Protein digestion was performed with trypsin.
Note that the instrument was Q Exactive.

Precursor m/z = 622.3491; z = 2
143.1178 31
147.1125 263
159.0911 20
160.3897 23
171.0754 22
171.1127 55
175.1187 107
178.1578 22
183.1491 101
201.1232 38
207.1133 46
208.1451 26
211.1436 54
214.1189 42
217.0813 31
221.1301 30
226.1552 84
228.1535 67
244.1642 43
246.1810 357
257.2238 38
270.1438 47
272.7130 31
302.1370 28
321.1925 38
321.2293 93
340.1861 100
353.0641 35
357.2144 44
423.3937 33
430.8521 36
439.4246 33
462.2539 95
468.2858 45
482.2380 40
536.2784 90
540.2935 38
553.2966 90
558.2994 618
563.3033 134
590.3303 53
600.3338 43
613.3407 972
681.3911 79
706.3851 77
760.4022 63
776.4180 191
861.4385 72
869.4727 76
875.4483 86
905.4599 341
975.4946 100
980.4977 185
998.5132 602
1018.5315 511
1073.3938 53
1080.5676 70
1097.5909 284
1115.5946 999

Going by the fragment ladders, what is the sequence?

The precursor ion (m/z 622.3491, charge 2+) has a neutral mass of 1242.684 Da.

Beginning at water plus a proton (19.018), read the y ions from the C-terminus:
y1 147.1125: +128.0947 = K
y2 246.1810: +99.0685 = V
y4 462.2539: +216.0729 = a gap, perhaps D + T, or E + S
y5 563.3033: +101.0494 = T
y7 776.4180: +213.1147 = a gap, perhaps G + R, or N + V
y8 905.4599: +129.0419 = E
y9 1018.5315: +113.0716 = L/I
y10 1115.5946: +97.0631 = P
From: last y ion; to: whole peptide (MH+); difference: 128.10 = K

b ions, from the N-terminus, starting at a proton (1.007):
b2 226.1552: +225.1479 = a gap, perhaps K + P
b4 468.2858: +242.1306 = a gap, perhaps E + L/I, or K + N
b6 681.3911: +213.1053 = a gap, perhaps G + R, or N + V
b8 869.4727: +188.0816 = a gap, perhaps G + M, or S + T
b9 998.5132: +129.0405 = E
b10 1097.5909: +99.0777 = V
Final b -> MH+ less water: 128.09 = K

The complement of y 462.2539 lies 87.03 from b 869.4727: S

Reading, N- to C-terminus: KPLE[213.1053]TSEVK (unresolved stretches are given as masses). Any L could be I.

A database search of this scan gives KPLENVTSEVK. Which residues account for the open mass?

213.1053 = NV (calculated 213.111)
Whole peptide: calculated 1242.682 Da, measured 1242.684.

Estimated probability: 99%
What each peak is:
m/z 147.11: y1
m/z 183.15: int. PL-CO
m/z 201.12: int. VT
m/z 208.15: b2-H2O
m/z 211.14: int. PL
m/z 214.12: int. NV
m/z 217.08: int. SE
m/z 226.16: b2
m/z 246.18: y2
m/z 321.23: b3-H2O
m/z 340.19: int. PLE
m/z 357.21: y3-H2O
m/z 462.25: y4
m/z 468.29: b4
m/z 540.29: b10-H2O^2
m/z 553.30: int. PLENV
m/z 558.30: y10^2
m/z 563.30: y5
m/z 613.34: parent-H2O^2
m/z 681.39: b6
m/z 776.42: y7
m/z 869.47: b8
m/z 905.46: y8
m/z 980.50: b9-H2O
m/z 998.51: b9
m/z 1018.53: y9
m/z 1080.57: b10-NH3
m/z 1097.59: b10
m/z 1115.59: y10